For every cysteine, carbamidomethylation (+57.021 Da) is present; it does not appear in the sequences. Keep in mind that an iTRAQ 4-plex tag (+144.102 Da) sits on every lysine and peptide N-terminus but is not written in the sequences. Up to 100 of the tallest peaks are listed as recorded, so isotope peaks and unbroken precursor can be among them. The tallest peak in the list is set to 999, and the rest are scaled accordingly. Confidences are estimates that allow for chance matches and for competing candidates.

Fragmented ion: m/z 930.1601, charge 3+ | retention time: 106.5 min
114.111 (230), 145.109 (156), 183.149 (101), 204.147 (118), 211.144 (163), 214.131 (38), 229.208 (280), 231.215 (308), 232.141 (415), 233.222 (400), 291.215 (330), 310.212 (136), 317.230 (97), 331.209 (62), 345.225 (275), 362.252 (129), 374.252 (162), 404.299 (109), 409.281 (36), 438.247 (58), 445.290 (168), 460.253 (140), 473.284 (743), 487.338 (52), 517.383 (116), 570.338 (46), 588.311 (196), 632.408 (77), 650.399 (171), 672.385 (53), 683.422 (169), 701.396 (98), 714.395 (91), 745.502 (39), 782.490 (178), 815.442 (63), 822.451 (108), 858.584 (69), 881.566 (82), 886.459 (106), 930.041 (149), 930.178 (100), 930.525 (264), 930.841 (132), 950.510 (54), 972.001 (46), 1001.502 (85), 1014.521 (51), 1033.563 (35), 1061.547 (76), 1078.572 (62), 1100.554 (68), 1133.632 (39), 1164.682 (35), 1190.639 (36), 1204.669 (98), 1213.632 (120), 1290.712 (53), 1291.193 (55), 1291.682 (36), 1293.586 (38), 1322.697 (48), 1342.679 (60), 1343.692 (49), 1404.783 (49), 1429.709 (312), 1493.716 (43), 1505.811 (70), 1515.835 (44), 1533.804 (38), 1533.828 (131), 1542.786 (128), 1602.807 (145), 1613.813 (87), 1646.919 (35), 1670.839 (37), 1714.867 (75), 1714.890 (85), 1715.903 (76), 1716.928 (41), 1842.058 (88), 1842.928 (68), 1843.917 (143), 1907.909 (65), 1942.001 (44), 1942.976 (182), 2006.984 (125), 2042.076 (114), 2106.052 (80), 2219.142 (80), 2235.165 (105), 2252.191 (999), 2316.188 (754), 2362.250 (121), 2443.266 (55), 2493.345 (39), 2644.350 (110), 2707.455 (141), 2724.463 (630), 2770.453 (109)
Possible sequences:
- SIQPLVVETAISEIQQGDYLM[+15.9949]K + a sodium ion in place of a proton (+21.982 Da) (site open): 90%
Observed mass: 2787.458 Da
Peak annotations:
2252.19  y19-CH4SO
2316.19  y19
473.28  b3
232.14  b1
291.22  y1
345.23  b2
114.11  tag reporter
1942.98  y16-CH4SO
782.49  b6
650.40  y4-CH4SO
683.42  b5
445.29  a3
374.25  y2-CH4SO
145.11  whole tag
1843.92  y15-CH4SO
310.21  PLV internal
1533.83  b13
2006.98  y16
1213.63  y20-H2O 2+
204.15  a1
822.45  y6-CH4SO
1204.67  b10
317.23  a2
714.40  y4
881.57  b7
2219.14  y18
2106.05  y17
1907.91  y15
1078.57  y8-CH4SO
438.25  y2
950.51  y7-CH4SO
487.34  y3-CH4SO
1404.78  b12
570.34  b4
1133.63  b9
2493.35  y21-CH4SO
409.28  PLVV internal
1646.92  b14

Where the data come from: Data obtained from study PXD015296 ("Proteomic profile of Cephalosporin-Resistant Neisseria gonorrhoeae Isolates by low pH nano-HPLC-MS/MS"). The sample was taken from Neisseria gonorrhoeae. Experimental condition: material: cells; medium: GC agar; time: 20 h growth; extract: whole-cell lysate, tryptic peptides; itraq channels: reference strain ATCC 49226 (114) and three cephalosporin-resistant clinical isolates (115, 116, 117). Digestion enzyme: trypsin. The data come from Q Exactive.